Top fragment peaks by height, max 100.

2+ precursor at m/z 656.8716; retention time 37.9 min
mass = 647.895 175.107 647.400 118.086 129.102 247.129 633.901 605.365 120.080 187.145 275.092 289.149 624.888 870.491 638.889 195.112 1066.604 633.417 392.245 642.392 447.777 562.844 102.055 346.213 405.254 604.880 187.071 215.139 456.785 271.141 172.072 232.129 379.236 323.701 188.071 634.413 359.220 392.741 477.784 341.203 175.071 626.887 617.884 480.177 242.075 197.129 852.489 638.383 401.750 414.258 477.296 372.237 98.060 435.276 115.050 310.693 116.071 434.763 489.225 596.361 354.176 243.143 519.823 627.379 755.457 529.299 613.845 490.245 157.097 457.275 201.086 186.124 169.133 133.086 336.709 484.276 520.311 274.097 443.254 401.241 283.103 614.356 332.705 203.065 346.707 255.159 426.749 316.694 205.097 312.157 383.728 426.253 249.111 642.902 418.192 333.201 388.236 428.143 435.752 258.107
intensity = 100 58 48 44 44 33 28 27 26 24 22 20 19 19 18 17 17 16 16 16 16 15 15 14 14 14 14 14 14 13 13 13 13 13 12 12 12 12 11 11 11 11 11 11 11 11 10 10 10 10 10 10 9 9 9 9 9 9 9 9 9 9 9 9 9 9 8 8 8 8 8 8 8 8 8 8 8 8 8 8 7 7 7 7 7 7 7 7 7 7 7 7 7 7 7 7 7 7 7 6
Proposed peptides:
- TIGKEIIDPVLD (fairly confident, 90%)
Formula: C59H101N13O20 | Calculated mass: 1311.7286 Da | Explained intensity: 15% | Bonds covered: 7 of 11 | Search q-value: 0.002 | Precursor neutral mass: 1311.729 Da | Residues whose order the peaks leave open: T1-I2, G3-E5, L11-D12
Assignments: imm E 102.055; a2 187.145; b2-H2O 197.129; b2 215.139; y2 247.129; b8-H2O²⁺ 426.749; b8²⁺ 435.752; y4 443.254; b9²⁺ 484.276; b5 529.299; b6 642.392; b7 755.457; b8-H2O 852.489; b8 870.491; b10 1066.604

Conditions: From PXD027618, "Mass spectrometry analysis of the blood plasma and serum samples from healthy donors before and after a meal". Taxon: Homo sapiens. Protease treatment was omitted before the peptides were measured. Instrument of acquisition: Q Exactive HF.